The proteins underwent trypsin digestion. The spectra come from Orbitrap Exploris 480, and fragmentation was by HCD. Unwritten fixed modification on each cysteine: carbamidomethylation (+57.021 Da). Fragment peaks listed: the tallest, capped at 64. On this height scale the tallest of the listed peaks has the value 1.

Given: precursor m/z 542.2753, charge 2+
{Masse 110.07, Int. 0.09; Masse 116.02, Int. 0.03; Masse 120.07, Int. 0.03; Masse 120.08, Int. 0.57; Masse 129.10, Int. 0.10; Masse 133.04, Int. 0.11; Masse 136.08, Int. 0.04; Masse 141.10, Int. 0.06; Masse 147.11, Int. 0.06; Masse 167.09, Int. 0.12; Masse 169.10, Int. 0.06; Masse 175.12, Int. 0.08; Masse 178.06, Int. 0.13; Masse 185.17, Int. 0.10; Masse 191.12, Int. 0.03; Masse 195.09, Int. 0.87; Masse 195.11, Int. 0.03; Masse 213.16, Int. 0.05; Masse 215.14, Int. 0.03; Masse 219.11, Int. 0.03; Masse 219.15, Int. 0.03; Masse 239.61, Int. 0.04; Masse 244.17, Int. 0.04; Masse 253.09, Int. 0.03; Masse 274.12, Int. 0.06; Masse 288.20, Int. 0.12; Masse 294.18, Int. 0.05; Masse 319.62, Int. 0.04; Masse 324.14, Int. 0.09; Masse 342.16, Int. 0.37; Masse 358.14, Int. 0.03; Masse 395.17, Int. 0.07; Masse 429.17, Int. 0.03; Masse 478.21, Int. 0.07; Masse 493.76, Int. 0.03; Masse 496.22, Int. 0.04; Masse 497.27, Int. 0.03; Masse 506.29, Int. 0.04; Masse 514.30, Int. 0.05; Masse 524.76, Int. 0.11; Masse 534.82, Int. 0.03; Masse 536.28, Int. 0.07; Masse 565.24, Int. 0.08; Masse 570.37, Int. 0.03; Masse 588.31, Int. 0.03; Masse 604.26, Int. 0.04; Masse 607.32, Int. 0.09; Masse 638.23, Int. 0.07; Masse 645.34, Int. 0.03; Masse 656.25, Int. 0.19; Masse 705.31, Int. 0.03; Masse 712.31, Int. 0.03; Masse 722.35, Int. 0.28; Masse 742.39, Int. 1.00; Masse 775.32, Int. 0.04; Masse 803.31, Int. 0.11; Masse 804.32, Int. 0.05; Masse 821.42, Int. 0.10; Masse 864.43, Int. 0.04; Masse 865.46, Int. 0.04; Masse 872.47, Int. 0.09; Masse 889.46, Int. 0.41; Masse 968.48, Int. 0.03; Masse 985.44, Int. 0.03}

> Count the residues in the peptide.
A total of 9 residues.

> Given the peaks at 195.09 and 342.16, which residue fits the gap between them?
The gap comes to 147.07. The residue that fits is phenylalanine (F), residue mass 147.07.

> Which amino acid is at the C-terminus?
Arginine (R)

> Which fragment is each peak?
175.12 -> y1 +R, 288.20 -> y2 +L, 514.30 -> y4 +PE, 645.34 -> y5 +M, 742.39 -> y6 +P, 889.46 -> y7 +F, 195.09 -> b2 +GH, 342.16 -> b3 +F, 497.27 -> y4-NH3, 324.14 -> b3-H2O, 167.09 -> a2, 358.14 -> MPE internal, 110.07 -> H immonium, 120.08 -> F immonium

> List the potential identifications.
GHFPMPELR
Est. probability: 99%
Likely also present: HDAATCFVDAGNAFK (3+, m/z 541.91): 147.11 -> y1, 253.09 -> b2, 294.18 -> y2, 395.17 -> b4, 496.22 -> b5, 536.28 -> y5, 607.32 -> y6, 656.25 -> b6, 722.35 -> y7, 803.31 -> b7, 821.42 -> y8, 968.48 -> y9